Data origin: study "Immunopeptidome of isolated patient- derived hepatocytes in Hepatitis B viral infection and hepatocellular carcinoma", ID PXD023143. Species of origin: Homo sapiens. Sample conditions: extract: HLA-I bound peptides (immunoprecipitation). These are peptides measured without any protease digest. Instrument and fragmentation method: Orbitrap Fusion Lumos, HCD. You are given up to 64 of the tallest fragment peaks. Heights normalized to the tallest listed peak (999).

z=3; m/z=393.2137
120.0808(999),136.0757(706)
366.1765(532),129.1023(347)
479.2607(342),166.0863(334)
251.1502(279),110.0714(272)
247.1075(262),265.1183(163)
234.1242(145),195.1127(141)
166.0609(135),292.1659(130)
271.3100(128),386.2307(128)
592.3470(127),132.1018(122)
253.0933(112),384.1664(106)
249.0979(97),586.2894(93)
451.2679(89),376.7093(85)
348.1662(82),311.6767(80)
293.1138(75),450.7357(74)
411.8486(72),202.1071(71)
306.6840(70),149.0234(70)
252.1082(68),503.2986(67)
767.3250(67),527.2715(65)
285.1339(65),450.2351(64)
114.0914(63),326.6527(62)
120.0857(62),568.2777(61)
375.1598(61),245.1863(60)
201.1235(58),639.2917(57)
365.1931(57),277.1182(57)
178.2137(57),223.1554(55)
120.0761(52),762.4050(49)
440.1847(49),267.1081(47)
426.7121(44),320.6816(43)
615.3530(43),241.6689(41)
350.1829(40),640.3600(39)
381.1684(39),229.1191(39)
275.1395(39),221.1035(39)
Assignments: imm. H = 110.0714, imm. F = 120.0808, imm. Y = 136.0757, y1 = 166.0863, internal-DL-CO = 201.1235, a2 = 223.1554, internal-DL = 229.1191, b2 = 251.1502, internal-HD = 253.0933, internal-YE-CO = 265.1183, y2-H2O = 277.1182, y4-NH3²⁺ = 285.1339, internal-KY = 292.1659, internal-YE = 293.1138, b3-H2O = 348.1662, b3 = 366.1765, y3-H2O = 440.1847, a4 = 451.2679, b4 = 479.2607, y4-H2O = 568.2777, y4 = 586.2894, b5 = 592.3470
First choice: IHDLLKYEF (prob. 99%)
Calculated monoisotopic mass: 1176.6179 Da
Error: +1.2 ppm
Share of listed intensity explained: 58%
Bonds covered: 5 of 8
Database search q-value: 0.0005
Taxon: Homo sapiens
Observed mass: 1176.619 Da
Residues the ladder does not order: I1-H2, K6-E8